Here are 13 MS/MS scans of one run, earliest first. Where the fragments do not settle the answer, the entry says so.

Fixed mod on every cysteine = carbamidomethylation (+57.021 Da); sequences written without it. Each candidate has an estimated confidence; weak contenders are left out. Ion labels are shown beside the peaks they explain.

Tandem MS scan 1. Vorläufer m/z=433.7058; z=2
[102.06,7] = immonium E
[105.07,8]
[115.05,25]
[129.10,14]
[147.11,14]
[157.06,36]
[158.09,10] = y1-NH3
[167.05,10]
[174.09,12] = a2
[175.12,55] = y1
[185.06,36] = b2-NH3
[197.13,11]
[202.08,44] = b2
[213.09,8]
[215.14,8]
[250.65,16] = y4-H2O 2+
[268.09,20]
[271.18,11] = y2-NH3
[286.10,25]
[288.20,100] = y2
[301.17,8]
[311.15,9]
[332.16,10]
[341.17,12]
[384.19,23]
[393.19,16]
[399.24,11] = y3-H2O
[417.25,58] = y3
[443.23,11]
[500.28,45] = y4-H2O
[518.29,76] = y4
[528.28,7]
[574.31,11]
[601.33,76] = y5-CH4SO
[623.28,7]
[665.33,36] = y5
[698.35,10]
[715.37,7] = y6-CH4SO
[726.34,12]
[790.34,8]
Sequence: SNM[+15.9949]TEIR, probability 90%
Theoretical neutral mass: 865.3964 Da; Share of listed intensity explained: 65%; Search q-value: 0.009

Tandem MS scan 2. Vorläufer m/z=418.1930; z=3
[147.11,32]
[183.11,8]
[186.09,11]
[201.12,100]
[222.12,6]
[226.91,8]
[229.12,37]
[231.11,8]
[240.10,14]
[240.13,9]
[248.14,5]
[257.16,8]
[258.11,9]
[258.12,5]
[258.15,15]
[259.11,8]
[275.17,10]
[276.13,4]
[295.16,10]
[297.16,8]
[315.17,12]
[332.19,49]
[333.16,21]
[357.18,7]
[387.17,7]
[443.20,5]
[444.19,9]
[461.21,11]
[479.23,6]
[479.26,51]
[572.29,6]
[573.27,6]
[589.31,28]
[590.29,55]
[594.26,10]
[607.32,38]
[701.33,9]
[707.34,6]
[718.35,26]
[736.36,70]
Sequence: no confident match

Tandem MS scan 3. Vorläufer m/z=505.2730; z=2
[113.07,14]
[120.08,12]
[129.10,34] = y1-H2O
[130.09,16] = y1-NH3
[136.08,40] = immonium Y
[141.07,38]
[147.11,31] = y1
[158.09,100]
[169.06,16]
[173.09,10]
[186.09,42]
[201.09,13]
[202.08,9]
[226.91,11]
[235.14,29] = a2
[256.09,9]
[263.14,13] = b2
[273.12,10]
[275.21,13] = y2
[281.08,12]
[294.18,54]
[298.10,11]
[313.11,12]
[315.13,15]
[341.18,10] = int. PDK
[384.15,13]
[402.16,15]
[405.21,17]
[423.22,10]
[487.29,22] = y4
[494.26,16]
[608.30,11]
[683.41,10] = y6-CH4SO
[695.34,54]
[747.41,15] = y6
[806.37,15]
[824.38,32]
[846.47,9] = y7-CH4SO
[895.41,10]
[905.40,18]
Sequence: VYLM[+15.9949]PDKK, probability 75%

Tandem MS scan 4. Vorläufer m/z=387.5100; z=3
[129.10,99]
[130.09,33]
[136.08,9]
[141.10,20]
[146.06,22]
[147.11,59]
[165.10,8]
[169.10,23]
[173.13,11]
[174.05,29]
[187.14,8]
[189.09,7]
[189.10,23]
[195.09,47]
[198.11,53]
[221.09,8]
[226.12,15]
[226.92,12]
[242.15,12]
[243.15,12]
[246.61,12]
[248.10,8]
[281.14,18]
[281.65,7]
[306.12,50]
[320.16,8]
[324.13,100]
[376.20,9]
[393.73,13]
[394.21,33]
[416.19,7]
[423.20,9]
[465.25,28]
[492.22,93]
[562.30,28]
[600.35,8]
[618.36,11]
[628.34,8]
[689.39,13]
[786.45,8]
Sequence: unknown

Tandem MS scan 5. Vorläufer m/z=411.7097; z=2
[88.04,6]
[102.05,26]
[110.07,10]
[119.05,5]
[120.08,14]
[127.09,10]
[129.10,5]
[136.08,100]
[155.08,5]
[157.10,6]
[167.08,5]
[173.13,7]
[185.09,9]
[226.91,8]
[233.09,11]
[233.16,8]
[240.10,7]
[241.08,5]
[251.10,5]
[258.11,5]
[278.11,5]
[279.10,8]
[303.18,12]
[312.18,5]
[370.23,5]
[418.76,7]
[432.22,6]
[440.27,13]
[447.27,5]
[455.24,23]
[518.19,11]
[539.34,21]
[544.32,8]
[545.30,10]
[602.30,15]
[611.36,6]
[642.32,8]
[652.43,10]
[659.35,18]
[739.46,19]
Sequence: no reliable match

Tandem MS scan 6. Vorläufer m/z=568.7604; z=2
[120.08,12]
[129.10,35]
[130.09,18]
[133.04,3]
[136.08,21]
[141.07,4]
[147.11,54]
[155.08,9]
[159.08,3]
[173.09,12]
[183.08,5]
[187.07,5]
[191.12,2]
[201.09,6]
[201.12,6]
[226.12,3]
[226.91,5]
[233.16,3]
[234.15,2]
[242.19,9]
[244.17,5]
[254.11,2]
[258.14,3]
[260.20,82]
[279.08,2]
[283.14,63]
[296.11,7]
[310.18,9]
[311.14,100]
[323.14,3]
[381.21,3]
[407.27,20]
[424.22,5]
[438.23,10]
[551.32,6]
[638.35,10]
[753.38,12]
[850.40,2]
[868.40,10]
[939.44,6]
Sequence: no confident match

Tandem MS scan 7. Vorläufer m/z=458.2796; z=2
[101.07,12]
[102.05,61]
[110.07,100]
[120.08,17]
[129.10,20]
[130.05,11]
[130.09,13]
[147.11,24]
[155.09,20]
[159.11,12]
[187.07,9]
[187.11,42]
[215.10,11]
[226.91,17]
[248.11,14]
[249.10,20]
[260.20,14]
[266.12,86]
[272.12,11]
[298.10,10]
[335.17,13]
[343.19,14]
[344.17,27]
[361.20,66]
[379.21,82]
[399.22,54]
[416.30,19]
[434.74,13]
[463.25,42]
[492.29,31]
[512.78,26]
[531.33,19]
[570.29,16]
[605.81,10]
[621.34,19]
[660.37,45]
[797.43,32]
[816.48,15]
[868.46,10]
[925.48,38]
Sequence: unknown

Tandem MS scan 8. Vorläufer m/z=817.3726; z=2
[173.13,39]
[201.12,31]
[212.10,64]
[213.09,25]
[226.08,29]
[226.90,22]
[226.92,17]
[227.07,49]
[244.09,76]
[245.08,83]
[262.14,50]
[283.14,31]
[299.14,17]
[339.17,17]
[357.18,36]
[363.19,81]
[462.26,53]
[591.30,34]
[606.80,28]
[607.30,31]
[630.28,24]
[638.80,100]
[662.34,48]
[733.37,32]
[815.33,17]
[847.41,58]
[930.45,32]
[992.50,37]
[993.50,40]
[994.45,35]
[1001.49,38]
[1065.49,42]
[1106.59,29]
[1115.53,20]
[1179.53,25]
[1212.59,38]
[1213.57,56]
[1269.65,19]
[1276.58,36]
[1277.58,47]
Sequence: unknown

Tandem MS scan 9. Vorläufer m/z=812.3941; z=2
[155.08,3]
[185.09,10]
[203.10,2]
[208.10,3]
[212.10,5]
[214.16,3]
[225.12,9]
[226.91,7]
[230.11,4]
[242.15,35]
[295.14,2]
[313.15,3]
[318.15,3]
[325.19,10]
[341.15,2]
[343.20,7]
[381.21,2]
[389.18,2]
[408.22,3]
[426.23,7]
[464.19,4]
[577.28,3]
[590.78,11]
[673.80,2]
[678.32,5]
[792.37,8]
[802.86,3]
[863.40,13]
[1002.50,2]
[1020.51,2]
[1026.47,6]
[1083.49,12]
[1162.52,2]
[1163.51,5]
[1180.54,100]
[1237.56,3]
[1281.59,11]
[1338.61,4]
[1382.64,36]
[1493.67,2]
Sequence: no peptide assigned

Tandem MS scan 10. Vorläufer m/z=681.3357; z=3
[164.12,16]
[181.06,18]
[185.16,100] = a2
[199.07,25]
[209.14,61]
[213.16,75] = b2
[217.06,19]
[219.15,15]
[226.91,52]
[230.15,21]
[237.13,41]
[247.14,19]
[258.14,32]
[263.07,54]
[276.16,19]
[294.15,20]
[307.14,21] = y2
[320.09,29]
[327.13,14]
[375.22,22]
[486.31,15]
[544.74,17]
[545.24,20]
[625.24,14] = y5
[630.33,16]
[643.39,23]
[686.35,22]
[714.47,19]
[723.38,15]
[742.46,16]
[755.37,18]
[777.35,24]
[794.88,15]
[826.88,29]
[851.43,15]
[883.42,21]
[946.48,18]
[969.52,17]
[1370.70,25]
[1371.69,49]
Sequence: VLIVDQLSM[+15.9949]RM[+15.9949]VSACCK, probability 45%

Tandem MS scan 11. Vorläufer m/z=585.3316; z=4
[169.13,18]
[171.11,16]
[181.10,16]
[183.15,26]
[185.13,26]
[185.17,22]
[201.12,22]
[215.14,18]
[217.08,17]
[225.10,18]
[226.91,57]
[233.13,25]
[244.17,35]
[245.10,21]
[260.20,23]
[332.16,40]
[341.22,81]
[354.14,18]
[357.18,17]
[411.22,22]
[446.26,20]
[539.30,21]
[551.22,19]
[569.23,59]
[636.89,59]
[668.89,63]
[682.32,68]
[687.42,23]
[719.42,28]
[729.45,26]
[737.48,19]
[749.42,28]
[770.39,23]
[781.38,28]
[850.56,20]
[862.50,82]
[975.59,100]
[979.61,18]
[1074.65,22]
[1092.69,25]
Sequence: unassigned

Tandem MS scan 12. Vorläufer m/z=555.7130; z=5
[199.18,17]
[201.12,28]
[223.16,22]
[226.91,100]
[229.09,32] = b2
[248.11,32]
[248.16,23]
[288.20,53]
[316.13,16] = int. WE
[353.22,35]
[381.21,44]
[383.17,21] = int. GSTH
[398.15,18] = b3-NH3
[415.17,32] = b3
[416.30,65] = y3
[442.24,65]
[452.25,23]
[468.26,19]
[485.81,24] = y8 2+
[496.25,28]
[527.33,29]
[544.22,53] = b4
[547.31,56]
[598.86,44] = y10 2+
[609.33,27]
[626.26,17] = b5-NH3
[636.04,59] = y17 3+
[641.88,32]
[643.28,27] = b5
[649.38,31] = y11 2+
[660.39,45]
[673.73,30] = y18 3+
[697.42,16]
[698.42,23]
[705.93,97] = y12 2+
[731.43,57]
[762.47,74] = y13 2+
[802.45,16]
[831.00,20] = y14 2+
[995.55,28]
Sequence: NNWEVILGSTHILTPEGLLRDLRK, probability 99%
Theoretical neutral mass: 2773.5239 Da; Share of listed intensity explained: 45%; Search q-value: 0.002; Protein: Sec1-like protein (O62547)

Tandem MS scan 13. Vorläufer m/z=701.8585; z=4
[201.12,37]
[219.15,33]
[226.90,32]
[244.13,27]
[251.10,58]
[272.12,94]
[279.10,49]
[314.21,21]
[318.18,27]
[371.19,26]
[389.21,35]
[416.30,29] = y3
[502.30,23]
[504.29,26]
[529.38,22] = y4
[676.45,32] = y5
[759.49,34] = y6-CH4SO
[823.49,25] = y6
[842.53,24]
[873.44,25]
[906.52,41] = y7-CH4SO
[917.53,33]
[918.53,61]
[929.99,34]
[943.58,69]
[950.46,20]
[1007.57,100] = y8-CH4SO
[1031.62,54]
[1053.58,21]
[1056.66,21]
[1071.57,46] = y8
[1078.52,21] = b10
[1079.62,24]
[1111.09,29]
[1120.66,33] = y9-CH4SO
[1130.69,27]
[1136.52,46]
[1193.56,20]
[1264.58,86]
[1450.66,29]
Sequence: AVADYDSISRLDQWLTM[+15.9949]M[+15.9949]FLRIK, probability 90%
Theoretical neutral mass: 2803.4037 Da; Share of listed intensity explained: 26%; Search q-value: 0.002; Protein: SNAP-type protein (Q25391)

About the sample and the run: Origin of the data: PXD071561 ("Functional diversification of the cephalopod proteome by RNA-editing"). The material is from Doryteuthis pealeii. The study examines how extensive ADAR-mediated RNA editing in the squid Doryteuthis pealeii diversifies its proteome. Recoded peptides were measured by quantitative proteomics, together with acetylation, ADP-ribosylation and ubiquitin enrichments and matching abundance runs, to assess effects on protein stability, localization, modifications and activity. Peptides were generated by digestion with trypsin. The instrument in this experiment was Orbitrap Exploris 480; ions were fragmented by HCD.